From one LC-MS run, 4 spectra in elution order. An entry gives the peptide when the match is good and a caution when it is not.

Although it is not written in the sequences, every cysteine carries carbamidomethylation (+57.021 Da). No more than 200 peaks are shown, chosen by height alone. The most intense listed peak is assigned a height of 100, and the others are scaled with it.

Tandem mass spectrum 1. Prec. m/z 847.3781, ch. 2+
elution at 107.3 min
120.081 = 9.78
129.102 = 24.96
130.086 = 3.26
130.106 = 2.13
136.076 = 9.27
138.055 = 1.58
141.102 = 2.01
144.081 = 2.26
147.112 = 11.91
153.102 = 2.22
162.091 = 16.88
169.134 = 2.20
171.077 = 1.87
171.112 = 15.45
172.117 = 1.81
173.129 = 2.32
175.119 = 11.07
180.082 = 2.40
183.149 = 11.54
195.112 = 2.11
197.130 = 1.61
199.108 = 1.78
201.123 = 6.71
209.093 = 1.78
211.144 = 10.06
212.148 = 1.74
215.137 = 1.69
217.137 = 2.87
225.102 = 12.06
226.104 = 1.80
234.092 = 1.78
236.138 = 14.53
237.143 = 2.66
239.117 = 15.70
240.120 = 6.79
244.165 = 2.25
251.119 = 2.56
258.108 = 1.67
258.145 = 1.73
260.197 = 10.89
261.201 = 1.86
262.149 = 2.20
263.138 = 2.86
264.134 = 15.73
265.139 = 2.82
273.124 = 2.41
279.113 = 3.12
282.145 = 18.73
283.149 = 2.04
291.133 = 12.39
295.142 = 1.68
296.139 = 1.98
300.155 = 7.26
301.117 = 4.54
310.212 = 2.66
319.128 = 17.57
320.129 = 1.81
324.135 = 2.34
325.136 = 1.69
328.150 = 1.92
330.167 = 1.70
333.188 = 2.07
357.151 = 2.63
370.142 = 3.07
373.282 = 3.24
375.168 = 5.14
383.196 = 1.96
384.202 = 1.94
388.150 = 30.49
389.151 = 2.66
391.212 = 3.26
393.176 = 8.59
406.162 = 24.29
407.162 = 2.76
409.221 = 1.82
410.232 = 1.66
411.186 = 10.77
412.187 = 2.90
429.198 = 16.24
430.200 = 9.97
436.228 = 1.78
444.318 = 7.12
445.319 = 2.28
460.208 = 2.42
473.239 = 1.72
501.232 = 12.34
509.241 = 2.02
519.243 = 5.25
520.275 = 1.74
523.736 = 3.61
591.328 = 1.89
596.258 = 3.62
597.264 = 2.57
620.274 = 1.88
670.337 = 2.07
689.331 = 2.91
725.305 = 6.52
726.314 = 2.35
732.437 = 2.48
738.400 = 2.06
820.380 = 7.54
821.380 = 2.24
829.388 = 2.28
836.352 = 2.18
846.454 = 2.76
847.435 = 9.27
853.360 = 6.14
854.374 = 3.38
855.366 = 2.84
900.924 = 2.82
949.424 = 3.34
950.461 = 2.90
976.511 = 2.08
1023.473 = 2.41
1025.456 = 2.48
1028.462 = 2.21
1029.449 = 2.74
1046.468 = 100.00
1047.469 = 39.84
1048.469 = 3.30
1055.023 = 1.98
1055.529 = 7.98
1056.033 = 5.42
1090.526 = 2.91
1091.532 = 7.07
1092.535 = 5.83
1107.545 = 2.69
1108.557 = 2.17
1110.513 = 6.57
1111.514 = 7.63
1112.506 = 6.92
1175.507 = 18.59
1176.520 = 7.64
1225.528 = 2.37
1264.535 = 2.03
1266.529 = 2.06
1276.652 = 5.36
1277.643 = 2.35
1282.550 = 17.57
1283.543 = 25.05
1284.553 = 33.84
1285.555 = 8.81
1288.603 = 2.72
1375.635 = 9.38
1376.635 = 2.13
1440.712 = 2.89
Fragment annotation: 175.119: y1; 262.149: y2; 333.188: y3; 689.331: y6; 820.380: y7; 949.424: y8; 1046.468: y9; 523.736: y9++; 1175.507: y10; 1288.603: y11; 1375.635: y12; 319.128: b2; 406.162: b3; 519.243: b4; 1028.462: y9-H2O; 1029.449: y9-NH3; 301.117: b2-H2O; 388.150: b3-H2O; 501.232: b4-H2O; 162.091: a1; 291.133: a2; 330.167: int(ESL); 357.151: int(NNQ); 120.081: imm(F); 320.129: b2 13C; 389.151: b3-H2O 13C; 407.162: b3 13C; 821.380: y7 13C; 1047.469: y9 13C; 1048.469: y9 13C2; 1176.520: y10 13C; 1376.635: y12 13C
Top candidate: (+42.01)-FESLEPEMNNQASR
ID confidence: fairly confident, 85%
Other candidates: none
PTMs: acetylation on the N-terminus; Formula: C70H108N20O27S; Monoisotopic mass: 1692.7413 Da; Precursor error: +0.2 ppm

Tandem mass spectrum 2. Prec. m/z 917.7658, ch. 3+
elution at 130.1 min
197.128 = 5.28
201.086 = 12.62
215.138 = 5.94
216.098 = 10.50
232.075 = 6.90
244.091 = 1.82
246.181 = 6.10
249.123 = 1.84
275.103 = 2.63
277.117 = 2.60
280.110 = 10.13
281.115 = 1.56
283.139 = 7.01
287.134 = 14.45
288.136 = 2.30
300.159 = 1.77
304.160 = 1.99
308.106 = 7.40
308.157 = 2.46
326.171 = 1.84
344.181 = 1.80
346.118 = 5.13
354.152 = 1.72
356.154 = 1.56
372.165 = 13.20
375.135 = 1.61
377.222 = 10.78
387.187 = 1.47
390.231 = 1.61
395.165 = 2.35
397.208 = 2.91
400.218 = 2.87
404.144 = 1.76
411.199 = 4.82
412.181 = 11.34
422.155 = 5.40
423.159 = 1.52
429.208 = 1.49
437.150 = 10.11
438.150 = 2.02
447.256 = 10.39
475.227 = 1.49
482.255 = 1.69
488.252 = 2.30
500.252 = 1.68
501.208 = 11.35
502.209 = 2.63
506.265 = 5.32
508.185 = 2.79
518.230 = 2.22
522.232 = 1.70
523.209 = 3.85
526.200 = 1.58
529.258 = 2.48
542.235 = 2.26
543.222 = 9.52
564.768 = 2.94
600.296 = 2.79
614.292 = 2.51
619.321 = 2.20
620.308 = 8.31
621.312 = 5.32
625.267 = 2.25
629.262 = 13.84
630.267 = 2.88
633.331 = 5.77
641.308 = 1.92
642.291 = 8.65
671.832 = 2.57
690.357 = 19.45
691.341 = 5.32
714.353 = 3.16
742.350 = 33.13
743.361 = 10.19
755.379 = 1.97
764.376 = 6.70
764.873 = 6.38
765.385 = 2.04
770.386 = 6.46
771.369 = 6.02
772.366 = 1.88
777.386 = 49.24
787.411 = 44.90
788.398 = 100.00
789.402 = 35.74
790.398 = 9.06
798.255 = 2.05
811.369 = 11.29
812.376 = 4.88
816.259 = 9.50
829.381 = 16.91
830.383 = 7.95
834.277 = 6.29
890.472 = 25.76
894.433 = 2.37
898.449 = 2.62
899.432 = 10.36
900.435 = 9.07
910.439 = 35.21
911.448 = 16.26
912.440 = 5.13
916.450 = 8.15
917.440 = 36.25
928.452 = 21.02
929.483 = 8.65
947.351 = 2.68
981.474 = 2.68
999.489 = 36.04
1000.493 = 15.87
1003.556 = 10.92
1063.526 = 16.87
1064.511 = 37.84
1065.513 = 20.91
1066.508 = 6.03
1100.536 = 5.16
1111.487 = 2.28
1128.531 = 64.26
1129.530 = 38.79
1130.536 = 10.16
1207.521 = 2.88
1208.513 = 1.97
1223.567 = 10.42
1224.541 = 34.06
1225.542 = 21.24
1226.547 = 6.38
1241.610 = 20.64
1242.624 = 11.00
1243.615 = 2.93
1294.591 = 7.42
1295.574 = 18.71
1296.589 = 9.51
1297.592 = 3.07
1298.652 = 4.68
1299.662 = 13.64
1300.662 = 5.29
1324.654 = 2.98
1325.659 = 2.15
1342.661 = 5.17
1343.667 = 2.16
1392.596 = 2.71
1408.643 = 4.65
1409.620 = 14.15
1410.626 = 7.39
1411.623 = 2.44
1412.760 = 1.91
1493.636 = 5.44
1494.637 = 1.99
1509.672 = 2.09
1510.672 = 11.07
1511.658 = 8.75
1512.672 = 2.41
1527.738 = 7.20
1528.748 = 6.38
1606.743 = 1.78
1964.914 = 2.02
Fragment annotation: 246.181: y2; 377.222: y3; 506.265: y4; 620.308: y5; 691.341: y6; 788.398: y7; 1064.511: y9; 1224.541: y10; 1295.574: y11; 1409.620: y12; 1510.672: y13; 372.165: b3; 501.208: b4; 629.262: b5; 742.350: b6; 829.381: b7; 928.452: b8; 999.489: b9; 500.252: b9++; 1128.531: b10; 564.768: b10++; 1241.610: b11; 1342.661: b12; 671.832: b12++; 1527.738: b14; 764.376: b14++; 488.252: y4-H2O; 771.369: y7-NH3; 899.432: y8-H2O; 1207.521: y10-NH3; 1392.596: y12-NH3; 1493.636: y13-NH3; 1606.743: y14-NH3; 354.152: b3-H2O; 811.369: b7-H2O; 910.439: b8-H2O; 981.474: b9-H2O; 1324.654: b12-H2O; 755.379: b14-H2O++; 1294.591: b23-NH3++; 714.353: a6; 1100.536: a10; 197.128: int(IT-H2O); 201.086: int(AE); 215.138: int(IT); 216.098: int(TN); 232.075: int(AC); 244.091: int(NQ(+0.98)); 249.123: int(FE-CO); 277.117: int(FE); 280.110: int(CF-CO); 283.139: int(PAN); 287.134: int(TNA); 308.106: int(CF); 326.171: int(EIT-H2O); 344.181: int(EIT); 346.118: int(NAC); 375.135: int(NQ(+0.98)M); 387.187: int(SVAE); 395.165: int(HEQ); 400.218: int(ITNA); 412.181: int(EPAN); 437.150: int(CFE); 508.185: int(ACFE); 543.222: int(PANQ(+0.98)M); 642.291: int(PANQ(+0.98)MV); 281.115: int(CF-CO) 13C; 288.136: int(TNA) 13C; 438.150: int(CFE) 13C; 502.209: b4 13C; 621.312: y5 13C; 630.267: b5 13C; 764.873: b14++ 13C; 772.366: y7-NH3 13C; 789.402: y7 13C; 812.376: b7-H2O 13C; 830.383: b7 13C; 900.435: y8-H2O 13C; 911.448: b8-H2O 13C; 1000.493: b9 13C; 1065.513: y9 13C; 1066.508: y9 13C2; 1129.530: b10 13C; 1130.536: b10 13C2; 1225.542: y10 13C; 1226.547: y10 13C2; 1242.624: b11 13C; 1325.659: b12-H2O 13C; 1343.667: b12 13C; 1410.626: y12 13C; 1411.623: y12 13C2; 1494.637: y13-NH3 13C; 1528.748: b14 13C
Top candidate: AYHEQLSVAEITNACFEPANQ(+0.98)MVK
ID confidence: fairly confident, 95%
Other candidates: none
PTMs: deamidation on Q21; Formula: C119H183N31O40S2; Monoisotopic mass: 2750.2680 Da; Precursor error: +2.7 ppm

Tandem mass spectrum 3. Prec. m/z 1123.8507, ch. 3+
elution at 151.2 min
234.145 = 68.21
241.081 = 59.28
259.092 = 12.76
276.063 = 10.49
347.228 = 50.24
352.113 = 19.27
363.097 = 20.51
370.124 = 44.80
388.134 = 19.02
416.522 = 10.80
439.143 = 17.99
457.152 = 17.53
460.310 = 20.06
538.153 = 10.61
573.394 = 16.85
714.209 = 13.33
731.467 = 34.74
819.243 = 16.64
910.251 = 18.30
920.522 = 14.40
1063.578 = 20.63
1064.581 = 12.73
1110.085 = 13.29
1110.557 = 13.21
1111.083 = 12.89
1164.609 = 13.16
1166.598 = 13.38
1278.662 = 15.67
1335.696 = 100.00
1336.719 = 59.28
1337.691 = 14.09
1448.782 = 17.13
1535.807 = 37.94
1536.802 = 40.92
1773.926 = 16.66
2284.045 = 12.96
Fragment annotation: 234.145: y2; 347.228: y3; 460.310: y4; 573.394: y5; 731.467: y7; 1063.578: y11; 1164.609: y12; 1278.662: y14; 1335.696: y15; 1448.782: y16; 1535.807: y17; 1773.926: y19; 1110.085: y23++; 259.092: b2; 388.134: b3; 910.251: b7; 241.081: b2-H2O; 370.124: b3-H2O; 457.152: b4-H2O; 276.063: int(CD); 363.097: int(SCD); 1064.581: y11 13C; 1536.802: y17 13C
Top candidate: (+42.01)-ESESCDCLQGFQLTHSLGGGTGSGMGTLLISK
ID confidence: fairly confident, 90%
Other candidates: none
PTMs: acetylation on the N-terminus; Formula: C139H225N39O52S3; Monoisotopic mass: 3368.5323 Da; Precursor error: -0.6 ppm

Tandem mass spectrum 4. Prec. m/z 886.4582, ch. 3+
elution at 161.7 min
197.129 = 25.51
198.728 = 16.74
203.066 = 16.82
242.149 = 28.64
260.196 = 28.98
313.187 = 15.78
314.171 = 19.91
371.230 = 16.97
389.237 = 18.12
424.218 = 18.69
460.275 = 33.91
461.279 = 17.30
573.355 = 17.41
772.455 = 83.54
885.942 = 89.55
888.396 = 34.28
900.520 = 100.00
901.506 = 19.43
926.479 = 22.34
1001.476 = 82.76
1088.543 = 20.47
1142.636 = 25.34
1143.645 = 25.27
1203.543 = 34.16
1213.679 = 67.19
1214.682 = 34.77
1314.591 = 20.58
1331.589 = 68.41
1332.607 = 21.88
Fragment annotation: 260.196: y2; 389.237: y3; 460.275: y4; 573.355: y5; 772.455: y7; 900.520: y8; 1142.636: y10; 1213.679: y11; 888.396: b8; 1001.476: b9; 1203.543: b11; 1331.589: b12; 371.230: y3-H2O; 203.066: int(DS); 242.149: int(QI); 313.187: int(QIA); 314.171: int(IAE); 461.279: y4 13C; 1143.645: y10 13C; 1214.682: y11 13C
Top candidate: (+42.01)-KLEGDSTDLSDQIAELQAQIAELK
ID confidence: tentative, 60%
Other candidates: none

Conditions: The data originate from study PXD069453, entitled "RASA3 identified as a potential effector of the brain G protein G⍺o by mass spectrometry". organism=Mus musculus. Conditions of this sample: material: whole brain lysate immunoprecipitate; treatment: anti-Gαo IP, GTPγS; dose: 100 µM nucleotide; extract: gel plug in-gel tryptic digest. Cleavage enzyme: trypsin. MS used: Q Exactive Plus.